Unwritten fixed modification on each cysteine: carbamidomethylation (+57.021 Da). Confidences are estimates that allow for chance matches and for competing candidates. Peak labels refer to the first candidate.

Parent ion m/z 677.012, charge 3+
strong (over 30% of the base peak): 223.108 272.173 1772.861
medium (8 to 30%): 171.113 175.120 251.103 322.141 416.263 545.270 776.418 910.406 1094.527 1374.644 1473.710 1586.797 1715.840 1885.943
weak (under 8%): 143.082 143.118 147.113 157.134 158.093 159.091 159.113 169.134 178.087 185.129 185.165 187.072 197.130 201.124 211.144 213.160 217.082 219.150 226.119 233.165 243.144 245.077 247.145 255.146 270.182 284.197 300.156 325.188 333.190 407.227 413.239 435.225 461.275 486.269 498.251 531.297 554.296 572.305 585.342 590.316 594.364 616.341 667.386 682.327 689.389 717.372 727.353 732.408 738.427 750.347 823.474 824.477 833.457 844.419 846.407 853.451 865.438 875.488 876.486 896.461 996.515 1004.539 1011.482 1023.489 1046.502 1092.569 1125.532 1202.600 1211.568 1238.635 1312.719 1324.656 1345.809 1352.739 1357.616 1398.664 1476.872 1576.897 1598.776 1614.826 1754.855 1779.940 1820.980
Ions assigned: 175.120 (y1+ +R), 333.190 (y3+ +TG), 545.270 (y5+ +PD), 682.327 (y6+ +H), 896.461 (y8+ +TL), 1011.482 (y9+ +D), 1125.532 (y10+ +N), 1238.635 (y11+ +I), 1398.664 (y12+ +C), 750.347 (y13++ +T), 1598.776 (y14+ +V), 171.113 (b2+ +VA), 284.197 (b3+ +L), 158.093 (y1-NH3+), 143.118 (a2+)
Sequence: VALFVTCINDTLHPDTGR - 90%
PTMs: only the fixed ones
Monoisotopic mass: 2028.0099 Da
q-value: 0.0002
Protein match: Lactate utilization protein A (lutA, A0ABY3YYP9)
Residues: 3-20

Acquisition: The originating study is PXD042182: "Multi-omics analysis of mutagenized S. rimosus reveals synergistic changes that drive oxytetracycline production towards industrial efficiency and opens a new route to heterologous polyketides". In terms of species, the sample is from Streptomyces rimosus subsp. rimosus. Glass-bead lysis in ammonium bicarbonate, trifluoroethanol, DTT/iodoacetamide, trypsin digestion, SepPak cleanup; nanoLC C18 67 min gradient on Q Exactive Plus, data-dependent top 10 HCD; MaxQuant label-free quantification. The sample: material: cells. The digestion used trypsin. Fragment m/z values are singly charged equivalents where a charge could be assigned, and as recorded otherwise.